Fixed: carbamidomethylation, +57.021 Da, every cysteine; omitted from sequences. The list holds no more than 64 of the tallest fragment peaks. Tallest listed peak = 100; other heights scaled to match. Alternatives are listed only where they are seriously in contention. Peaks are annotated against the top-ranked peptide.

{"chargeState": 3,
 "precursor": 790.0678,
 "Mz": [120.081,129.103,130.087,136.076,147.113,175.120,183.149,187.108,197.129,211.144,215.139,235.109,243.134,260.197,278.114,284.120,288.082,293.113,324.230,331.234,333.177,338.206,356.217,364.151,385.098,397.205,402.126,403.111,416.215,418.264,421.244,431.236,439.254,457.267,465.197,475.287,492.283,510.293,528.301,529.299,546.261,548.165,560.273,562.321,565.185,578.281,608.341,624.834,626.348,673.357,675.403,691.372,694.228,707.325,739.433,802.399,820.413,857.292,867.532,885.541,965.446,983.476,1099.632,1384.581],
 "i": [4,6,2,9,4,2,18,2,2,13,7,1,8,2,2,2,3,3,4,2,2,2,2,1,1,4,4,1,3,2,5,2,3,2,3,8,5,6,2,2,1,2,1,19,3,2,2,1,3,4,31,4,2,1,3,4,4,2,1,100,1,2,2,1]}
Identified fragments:
y1 147.113
y2 260.197
y3 331.234
y4 418.264
y5 475.287
y6 562.321
y7 675.403
y7(2+) 338.206
y9 885.541
y11 1099.632
b2 243.134
b3 356.217
b4 457.267
b5 528.301
b6 691.372
b7 820.413
b8 983.476
b12 1384.581
y1-18 129.103
y1-17 130.087
y9-18 867.532
b4-18 439.254
b5-18 510.293
b6-18 673.357
b7-18 802.399
a2 215.139
internal-PI-28 183.149
internal-VP 197.129
internal-PI 211.144
internal-AY 235.109
internal-YN 278.114
internal-GDD 288.082
internal-YE 293.113
internal-PII 324.230
internal-AYE 364.151
internal-NGDD 402.126
internal-TAYE 465.197
imm(Y) 136.076
Possible sequences: {"ELLTAYEYNGDDVPIISGSALK": "very high"}
Elemental formula: C106H166N24O37
Calculated mass: 2367.1846 Da
Bond coverage: 17 of 21
From protein: Elongation factor Tu (LOC100830133, I1IB68)
Protein positions: 218-239
Protein's organism: Brachypodium distachyon
Stretches of unproven order: E1-L2, N9-D11, P14-I15

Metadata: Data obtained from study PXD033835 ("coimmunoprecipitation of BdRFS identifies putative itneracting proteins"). The sample was obtained from Brachypodium distachyon. The proteins underwent trypsin digestion. Instrument used: Q Exactive HF. The peak lists were processed by MaxQuant, which moves fragments of known charge to their 1+ m/z.